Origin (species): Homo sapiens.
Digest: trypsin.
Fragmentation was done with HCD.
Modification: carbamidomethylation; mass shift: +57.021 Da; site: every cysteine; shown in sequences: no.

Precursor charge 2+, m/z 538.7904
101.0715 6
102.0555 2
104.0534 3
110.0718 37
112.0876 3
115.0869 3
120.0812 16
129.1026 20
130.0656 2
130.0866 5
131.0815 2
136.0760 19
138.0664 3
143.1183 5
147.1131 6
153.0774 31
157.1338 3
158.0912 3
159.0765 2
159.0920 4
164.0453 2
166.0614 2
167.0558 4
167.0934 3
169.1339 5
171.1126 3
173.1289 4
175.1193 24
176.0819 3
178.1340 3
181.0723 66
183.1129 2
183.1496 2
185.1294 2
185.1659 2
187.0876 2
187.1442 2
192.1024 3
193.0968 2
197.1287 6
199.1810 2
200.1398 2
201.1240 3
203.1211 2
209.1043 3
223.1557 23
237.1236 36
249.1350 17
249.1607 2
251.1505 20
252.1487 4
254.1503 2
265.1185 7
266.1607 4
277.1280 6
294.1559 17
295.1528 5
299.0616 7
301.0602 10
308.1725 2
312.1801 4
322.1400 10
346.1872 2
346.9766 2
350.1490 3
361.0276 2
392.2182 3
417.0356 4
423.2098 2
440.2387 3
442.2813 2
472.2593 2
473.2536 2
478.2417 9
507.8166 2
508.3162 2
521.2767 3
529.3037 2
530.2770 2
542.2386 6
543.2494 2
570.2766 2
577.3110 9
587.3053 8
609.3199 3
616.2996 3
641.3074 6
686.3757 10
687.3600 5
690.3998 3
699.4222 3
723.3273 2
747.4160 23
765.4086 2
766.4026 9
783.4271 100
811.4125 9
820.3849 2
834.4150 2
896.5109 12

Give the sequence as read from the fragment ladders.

The 2+ precursor at m/z 538.7904 corresponds to a neutral mass of 1075.566 Da.

Starting from water plus a proton (19.018), the y series reads from the C-terminus:
y1 175.1193: +156.1015 = R
y2 312.1801: +137.0608 = H
y3 440.2387: +128.0586 = Q
y4 587.3053: +147.0666 = F
y5 686.3757: +99.0704 = V
y6 783.4271: +97.0514 = P
y7 896.5109: +113.0838 = L/I
The last y ion falls 180.06 short of MH+, which corresponds to H with the terminal +43.01

b series from the N-terminal end, starting value H+ (1.007):
b1 181.0723: +180.0650 = H with the terminal +43.01
b2 294.1559: +113.0836 = L/I
b(n) 765.4086: +471.2527 = residues left unassigned
Delta (MH+ - H2O - last b): 293.15 = a gap consistent with H + R

Peptide matched to the spectrum: (carb)-HLPVFQHR, computed mass 1075.568 Da. These steps cannot tell L from I.

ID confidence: 99%
Marked peaks: 783.4271 = y6; 181.0723 = b1; 110.0718 = immonium H; 153.0774 = a1; 175.1193 = y1; 294.1559 = b2; 120.0812 = immonium F; 896.5109 = y7; 686.3757 = y5; 766.4026 = y6-NH3; 587.3053 = y4; 101.0715 = immonium Q; 197.1287 = int PV; 295.1528 = y2-NH3; 169.1339 = int PV-CO; 266.1607 = a2; 312.1801 = y2; 158.0912 = y1-NH3; 609.3199 = int PVFQH; 112.0876 = immonium R-NH3; 440.2387 = y3; 392.2182 = y6²⁺; 570.2766 = y4-NH3; 765.4086 = b6; 472.2593 = int PVFQ; 530.2770 = prec-NH3²⁺; 423.2098 = y3-NH3